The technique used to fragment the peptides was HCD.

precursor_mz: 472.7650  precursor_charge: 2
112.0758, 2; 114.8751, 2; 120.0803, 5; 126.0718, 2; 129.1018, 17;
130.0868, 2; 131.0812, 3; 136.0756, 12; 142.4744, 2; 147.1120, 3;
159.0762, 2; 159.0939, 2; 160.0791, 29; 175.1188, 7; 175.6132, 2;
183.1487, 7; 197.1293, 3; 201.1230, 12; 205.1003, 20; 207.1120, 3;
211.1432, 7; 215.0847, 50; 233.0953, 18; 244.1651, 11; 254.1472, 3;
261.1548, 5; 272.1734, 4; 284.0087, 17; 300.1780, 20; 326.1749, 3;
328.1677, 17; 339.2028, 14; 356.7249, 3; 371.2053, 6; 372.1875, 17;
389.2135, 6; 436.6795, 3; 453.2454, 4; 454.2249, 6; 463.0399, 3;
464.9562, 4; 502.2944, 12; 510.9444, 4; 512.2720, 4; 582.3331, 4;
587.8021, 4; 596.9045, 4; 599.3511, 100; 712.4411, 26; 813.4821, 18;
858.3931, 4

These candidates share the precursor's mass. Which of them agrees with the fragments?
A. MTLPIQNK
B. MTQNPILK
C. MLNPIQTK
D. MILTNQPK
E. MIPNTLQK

Choose A, MTLPIQNK. Matching b and y ions: 10 for A, 5 for B, 2 for C, 3 for D and 2 for E.

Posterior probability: 99%
Assigned peaks:
129.1018 → y1-18
130.0868 → y1-17
147.1120 → y1
183.1487 → internal LP-28
205.1003 → a2
211.1432 → internal LP
215.0847 → b2-18
233.0953 → b2
261.1548 → y2
300.1780 → y5^2
328.1677 → b3-18
339.2028 → internal PIQ
356.7249 → y6^2
371.2053 → y3-18
372.1875 → y3-17
389.2135 → y3
453.2454 → internal PIQN
502.2944 → y4
582.3331 → y5-17
599.3511 → y5
712.4411 → y6
813.4821 → y7